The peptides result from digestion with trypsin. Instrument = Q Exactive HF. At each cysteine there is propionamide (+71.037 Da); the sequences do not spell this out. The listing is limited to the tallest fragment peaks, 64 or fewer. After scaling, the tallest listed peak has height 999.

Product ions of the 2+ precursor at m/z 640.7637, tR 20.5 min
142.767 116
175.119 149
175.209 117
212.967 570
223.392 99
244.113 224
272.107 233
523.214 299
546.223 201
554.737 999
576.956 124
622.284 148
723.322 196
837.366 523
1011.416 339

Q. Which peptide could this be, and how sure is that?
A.
- GDPCNTVCCR - firm

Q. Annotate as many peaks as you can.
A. 554.737 -> y8 2+; 837.366 -> y6; 1011.416 -> y7; 523.214 -> y3; 272.107 -> PC internal; 244.113 -> PC-CO internal; 546.223 -> y8-NH3 2+; 723.322 -> y5; 175.119 -> y1; 622.284 -> y4

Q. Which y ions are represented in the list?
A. y1, y3, y4, y5, y6, y7 and y8.

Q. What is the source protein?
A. Phospholipase B-like 1 (PLBD1, Q9GL30), residues 464 to 473.

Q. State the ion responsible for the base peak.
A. At m/z 554.737: y8 2+, corresponding to the last 8 residues (PCNTVCCR), charge 2+.

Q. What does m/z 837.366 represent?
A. It is y6 at m/z 837.366: the last 6 residues (NTVCCR), charge 1+.